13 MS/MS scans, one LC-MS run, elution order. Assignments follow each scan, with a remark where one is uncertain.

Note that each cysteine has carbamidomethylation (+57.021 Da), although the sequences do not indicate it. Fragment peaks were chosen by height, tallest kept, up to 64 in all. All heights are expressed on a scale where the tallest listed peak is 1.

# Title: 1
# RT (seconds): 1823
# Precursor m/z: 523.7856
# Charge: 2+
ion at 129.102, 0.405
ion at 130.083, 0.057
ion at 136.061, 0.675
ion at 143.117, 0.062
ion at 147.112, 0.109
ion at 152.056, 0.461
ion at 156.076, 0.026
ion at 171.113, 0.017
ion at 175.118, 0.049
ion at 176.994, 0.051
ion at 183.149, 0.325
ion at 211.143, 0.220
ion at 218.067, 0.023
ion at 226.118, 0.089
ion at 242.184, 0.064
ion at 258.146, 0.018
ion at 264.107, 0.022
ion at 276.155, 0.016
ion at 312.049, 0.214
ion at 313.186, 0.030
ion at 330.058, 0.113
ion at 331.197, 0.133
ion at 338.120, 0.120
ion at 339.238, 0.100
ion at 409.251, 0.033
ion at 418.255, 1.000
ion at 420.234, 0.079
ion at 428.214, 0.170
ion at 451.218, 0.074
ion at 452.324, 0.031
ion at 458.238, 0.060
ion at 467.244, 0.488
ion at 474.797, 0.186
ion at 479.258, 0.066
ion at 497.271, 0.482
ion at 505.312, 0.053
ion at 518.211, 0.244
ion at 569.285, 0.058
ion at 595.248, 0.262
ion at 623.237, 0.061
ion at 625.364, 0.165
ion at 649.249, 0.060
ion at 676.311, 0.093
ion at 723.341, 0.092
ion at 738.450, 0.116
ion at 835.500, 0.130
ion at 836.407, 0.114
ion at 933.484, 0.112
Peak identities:
147.11  y1
331.20  y3
595.25  y5
723.34  y6
933.48  y8
467.24  y8++
211.14  b2
452.32  b4
129.10  y1-H2O
313.19  y3-H2O
497.27  y5-H3PO4
625.36  y6-H3PO4
738.45  y7-H3PO4
835.50  y8-H3PO4
418.26  y8-H3PO4++
458.24  y8-H2O++
183.15  a2
474.80  precursor-H3PO4++
242.18  internal LK
339.24  internal PLK
Peptide matches:
- IPLKPS(ph)PSK, probability 95%
Explained intensity: 59% | Observed mass: 1045.557 Da

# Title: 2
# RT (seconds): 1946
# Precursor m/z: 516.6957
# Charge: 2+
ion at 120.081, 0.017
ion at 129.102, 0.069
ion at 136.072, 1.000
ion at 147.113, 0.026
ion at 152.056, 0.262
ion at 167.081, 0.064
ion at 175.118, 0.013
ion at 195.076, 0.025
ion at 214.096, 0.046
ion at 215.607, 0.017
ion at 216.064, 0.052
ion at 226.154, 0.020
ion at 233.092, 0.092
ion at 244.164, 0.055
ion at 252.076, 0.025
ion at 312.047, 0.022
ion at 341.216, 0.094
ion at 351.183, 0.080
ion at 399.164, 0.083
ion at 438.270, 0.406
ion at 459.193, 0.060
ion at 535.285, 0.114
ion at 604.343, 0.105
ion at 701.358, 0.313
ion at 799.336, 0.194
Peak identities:
147.11  y1
244.16  y2
341.22  y3
438.27  y4
129.10  y1-H2O
226.15  y2-H2O
604.34  y6-H3PO4
233.09  b2-H3PO4
Peptide matches:
- YS(ph)PS(ph)PPPK, probability 98%
Explained intensity: 27% | Observed mass: 1031.377 Da

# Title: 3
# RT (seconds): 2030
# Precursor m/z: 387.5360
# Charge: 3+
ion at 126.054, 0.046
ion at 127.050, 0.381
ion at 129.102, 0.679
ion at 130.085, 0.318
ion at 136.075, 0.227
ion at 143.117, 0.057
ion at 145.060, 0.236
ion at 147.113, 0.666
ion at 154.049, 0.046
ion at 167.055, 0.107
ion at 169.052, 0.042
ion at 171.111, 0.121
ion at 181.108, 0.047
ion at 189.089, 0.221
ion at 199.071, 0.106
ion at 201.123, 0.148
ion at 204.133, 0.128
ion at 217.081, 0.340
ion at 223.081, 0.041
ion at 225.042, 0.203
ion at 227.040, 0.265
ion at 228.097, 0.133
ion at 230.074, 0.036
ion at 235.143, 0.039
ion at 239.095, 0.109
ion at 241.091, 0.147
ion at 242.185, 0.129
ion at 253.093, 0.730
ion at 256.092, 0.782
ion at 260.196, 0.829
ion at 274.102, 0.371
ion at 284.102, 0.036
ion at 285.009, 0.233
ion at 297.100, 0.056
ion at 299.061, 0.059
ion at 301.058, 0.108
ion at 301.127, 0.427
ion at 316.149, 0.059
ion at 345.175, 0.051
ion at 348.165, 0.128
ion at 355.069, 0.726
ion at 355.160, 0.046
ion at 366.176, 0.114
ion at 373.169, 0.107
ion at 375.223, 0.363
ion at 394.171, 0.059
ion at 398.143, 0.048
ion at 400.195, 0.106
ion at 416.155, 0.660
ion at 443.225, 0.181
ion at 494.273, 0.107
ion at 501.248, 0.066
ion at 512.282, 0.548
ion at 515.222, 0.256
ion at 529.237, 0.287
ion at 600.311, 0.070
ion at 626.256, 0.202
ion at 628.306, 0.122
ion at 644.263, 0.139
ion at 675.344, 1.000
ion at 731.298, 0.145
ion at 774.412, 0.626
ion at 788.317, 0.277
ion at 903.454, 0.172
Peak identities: no ion series assigned
Peptide matches: not identified
Observed mass: 1159.586 Da

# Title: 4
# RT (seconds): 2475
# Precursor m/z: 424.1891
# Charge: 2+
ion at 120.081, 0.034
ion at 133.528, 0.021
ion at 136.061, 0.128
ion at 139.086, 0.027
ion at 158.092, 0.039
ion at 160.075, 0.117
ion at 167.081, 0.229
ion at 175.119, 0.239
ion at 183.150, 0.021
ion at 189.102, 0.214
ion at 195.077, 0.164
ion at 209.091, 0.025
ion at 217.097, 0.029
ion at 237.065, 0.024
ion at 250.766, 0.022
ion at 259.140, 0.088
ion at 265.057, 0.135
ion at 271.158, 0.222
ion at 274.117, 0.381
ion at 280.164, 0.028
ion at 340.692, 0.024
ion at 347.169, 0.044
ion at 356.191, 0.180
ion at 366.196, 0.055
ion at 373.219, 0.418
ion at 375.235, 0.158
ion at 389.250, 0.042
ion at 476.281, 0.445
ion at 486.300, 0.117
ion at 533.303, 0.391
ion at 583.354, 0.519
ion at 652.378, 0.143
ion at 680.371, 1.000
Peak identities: no ion series assigned
Peptide matches: unknown
Observed mass: 846.364 Da

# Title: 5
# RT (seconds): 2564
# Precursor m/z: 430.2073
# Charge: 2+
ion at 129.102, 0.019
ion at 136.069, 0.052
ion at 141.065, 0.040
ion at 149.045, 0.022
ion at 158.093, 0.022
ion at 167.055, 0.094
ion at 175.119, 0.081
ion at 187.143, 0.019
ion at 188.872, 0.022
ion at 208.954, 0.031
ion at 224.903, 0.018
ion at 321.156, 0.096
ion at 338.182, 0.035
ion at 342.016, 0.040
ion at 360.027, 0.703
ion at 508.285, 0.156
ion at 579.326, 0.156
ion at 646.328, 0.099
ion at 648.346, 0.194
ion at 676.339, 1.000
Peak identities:
175.12  y1
338.18  y2
508.29  y4
579.33  y5
158.09  y1-NH3
321.16  y2-NH3
648.35  y6-H3PO4
Peptide matches:
- LS(ph)AGLYR, probability 95%
Explained intensity: 25% | Observed mass: 858.400 Da

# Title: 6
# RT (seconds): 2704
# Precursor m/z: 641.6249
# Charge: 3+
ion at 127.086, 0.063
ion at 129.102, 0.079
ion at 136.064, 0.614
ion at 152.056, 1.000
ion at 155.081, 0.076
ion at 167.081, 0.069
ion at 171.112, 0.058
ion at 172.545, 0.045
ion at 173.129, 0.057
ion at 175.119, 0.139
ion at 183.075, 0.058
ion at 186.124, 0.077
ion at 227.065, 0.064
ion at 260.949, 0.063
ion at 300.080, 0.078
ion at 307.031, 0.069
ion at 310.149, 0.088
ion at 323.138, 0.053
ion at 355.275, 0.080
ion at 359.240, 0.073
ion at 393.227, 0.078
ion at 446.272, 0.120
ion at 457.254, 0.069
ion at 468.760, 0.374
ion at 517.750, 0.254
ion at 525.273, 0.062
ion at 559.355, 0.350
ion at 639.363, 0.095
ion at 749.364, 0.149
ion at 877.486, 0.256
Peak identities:
175.12  y1
359.24  y3
446.27  y4
559.36  y5
393.23  y7++
749.36  y17-H3PO4++
183.08  b2-NH3
310.15  b4-H2O
Peptide matches:
- QAGAPGGSSGSGGS(ph)PELSALR, probability 55%
- QAGAPGGSSGS(ph)GGSPELSALR, probability 10%
- QAGAPGGS(ph)SGSGGSPELSALR, probability 10%
- QAGAPGGSS(ph)GSGGSPELSALR, probability 10%
These differ only in where the modification sits.
Observed mass: 1921.853 Da

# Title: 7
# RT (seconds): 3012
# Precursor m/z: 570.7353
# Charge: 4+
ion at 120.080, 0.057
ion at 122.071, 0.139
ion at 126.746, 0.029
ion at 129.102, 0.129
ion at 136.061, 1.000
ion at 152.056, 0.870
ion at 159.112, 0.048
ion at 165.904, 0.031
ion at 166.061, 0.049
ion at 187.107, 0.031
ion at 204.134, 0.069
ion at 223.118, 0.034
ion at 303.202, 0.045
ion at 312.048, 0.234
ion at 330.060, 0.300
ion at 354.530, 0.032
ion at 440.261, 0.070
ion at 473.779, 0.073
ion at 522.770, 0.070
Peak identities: no ion series assigned
Peptide matches: no peptide assigned
Observed mass: 2278.912 Da

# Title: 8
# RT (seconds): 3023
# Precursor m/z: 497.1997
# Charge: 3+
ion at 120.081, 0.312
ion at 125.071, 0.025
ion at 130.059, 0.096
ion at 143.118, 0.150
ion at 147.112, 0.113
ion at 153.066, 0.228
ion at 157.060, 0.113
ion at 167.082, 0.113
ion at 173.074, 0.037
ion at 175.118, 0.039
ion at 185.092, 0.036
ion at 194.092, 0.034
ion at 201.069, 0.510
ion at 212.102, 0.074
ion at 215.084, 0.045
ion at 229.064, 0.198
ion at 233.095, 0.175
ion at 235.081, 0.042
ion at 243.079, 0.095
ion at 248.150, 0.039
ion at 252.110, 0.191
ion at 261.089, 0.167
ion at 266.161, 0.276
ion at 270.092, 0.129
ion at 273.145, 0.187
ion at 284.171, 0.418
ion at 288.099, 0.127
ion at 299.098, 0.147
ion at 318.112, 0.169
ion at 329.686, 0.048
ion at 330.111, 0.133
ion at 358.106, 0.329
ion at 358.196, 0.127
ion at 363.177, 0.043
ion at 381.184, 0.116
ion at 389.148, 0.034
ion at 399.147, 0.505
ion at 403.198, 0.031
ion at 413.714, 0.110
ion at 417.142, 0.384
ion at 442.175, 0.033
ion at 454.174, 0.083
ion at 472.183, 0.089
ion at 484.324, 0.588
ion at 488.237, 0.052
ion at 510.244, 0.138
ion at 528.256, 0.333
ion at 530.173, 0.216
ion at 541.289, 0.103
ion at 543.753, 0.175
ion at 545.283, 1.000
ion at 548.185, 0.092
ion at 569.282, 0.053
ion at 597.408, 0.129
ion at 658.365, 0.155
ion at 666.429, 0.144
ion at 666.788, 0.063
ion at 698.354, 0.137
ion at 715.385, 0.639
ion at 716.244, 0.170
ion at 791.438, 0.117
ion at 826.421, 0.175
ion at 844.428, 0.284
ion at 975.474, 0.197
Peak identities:
147.11  y1
284.17  y2
545.28  y4
273.15  y4++
658.37  y5
329.69  y5++
715.39  y6
358.20  y6++
844.43  y7
975.47  y8
488.24  y8++
266.16  y2-H2O
381.18  y3-NH3
528.26  y4-NH3
698.35  y6-NH3
826.42  y7-H2O
413.71  y7-H2O++
543.75  y9-H2O++
157.06  b2-H3PO4
288.10  b3-H3PO4
417.14  b4-H3PO4
548.19  b5-H3PO4
233.10  internal ME-CO
243.08  internal ME-H2O
252.11  internal NH
261.09  internal ME
318.11  internal MEG
120.08  imm F
Peptide matches:
- S(ph)SMEMEGIFNHK, probability 50%
- SS(ph)MEMEGIFNHK, probability 50%
These differ only in where the modification sits.
Observed mass: 1488.577 Da

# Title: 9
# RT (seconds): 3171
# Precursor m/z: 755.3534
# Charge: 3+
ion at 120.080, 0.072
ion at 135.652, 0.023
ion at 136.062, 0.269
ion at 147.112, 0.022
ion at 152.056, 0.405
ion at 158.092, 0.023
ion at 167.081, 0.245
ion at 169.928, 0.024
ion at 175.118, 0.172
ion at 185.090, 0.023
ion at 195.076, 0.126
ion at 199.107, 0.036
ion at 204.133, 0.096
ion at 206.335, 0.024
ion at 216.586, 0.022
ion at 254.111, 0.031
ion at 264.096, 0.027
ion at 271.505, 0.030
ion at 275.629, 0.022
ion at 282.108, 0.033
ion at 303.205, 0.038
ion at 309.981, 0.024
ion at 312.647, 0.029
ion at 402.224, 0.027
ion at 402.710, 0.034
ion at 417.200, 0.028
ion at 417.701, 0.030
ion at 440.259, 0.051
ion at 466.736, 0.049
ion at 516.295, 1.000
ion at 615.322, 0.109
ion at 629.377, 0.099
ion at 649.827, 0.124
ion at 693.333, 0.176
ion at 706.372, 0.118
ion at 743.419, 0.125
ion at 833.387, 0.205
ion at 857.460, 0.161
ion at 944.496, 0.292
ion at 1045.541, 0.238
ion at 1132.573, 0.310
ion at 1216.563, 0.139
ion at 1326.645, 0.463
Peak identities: no ion series assigned
Peptide matches: none found
Observed mass: 2263.038 Da

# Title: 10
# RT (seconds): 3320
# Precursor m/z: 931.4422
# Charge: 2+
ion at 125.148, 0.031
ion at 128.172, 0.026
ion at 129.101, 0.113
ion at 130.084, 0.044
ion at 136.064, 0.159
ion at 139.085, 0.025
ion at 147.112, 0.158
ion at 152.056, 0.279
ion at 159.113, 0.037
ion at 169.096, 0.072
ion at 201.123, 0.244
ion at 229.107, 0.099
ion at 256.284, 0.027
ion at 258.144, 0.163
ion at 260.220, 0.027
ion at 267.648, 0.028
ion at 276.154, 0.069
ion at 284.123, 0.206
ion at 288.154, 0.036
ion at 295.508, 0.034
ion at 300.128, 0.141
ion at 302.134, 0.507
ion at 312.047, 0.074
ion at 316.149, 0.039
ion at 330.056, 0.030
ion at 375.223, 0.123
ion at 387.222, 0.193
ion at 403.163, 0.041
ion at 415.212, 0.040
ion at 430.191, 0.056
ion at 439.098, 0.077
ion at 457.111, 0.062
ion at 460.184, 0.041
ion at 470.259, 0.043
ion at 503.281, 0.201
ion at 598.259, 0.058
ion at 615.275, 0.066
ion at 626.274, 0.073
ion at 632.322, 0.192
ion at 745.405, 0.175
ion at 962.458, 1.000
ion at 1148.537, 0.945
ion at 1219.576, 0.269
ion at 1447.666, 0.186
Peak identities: no ion series assigned
Peptide matches: unassigned
Observed mass: 1860.870 Da

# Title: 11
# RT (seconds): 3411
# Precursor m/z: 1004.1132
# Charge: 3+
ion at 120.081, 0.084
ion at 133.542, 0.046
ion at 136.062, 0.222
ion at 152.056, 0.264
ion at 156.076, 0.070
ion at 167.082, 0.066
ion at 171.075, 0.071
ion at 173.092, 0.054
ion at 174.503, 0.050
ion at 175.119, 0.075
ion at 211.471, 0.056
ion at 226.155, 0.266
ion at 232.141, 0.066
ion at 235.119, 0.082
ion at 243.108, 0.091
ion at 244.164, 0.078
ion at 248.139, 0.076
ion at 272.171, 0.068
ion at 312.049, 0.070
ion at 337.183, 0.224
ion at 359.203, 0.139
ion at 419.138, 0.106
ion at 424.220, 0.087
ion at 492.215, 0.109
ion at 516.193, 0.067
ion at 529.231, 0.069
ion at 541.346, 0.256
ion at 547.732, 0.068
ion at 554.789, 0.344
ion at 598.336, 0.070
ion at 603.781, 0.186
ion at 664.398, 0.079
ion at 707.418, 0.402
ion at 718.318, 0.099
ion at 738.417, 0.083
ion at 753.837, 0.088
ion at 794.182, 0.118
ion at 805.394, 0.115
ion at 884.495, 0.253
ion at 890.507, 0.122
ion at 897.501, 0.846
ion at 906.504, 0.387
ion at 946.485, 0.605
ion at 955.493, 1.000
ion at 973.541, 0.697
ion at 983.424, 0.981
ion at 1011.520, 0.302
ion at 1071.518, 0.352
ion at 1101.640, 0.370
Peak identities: no ion series assigned
Peptide matches: unassigned
Observed mass: 3009.318 Da

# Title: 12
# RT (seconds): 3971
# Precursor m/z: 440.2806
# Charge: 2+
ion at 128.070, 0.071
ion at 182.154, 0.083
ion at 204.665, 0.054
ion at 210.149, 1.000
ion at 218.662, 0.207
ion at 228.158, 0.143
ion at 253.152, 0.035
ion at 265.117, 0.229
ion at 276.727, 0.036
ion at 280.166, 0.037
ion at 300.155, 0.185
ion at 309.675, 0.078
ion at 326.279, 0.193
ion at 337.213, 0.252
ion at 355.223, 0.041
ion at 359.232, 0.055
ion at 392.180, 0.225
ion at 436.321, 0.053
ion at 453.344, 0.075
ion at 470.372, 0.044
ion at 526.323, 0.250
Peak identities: no ion series assigned
Peptide matches: unidentified
Observed mass: 878.547 Da

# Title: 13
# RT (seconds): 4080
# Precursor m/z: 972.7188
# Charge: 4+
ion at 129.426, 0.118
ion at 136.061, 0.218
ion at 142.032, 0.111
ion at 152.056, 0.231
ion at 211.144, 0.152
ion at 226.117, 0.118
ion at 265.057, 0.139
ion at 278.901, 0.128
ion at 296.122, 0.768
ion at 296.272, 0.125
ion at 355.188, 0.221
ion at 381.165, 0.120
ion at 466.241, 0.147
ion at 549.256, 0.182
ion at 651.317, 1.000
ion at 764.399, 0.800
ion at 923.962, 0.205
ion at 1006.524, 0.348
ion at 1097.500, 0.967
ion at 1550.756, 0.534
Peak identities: no ion series assigned
Peptide matches: unassigned
Observed mass: 3886.846 Da

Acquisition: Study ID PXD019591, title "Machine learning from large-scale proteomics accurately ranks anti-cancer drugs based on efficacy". Sample origin: Homo sapiens. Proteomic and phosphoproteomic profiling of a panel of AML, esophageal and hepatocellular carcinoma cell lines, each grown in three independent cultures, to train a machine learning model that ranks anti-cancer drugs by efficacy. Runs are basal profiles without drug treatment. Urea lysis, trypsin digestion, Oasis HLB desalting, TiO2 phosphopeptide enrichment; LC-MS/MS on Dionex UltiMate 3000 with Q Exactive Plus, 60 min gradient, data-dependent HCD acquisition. Experimental condition: material: cancer cell line. Digested with trypsin. MS/MS acquired on Q Exactive Plus.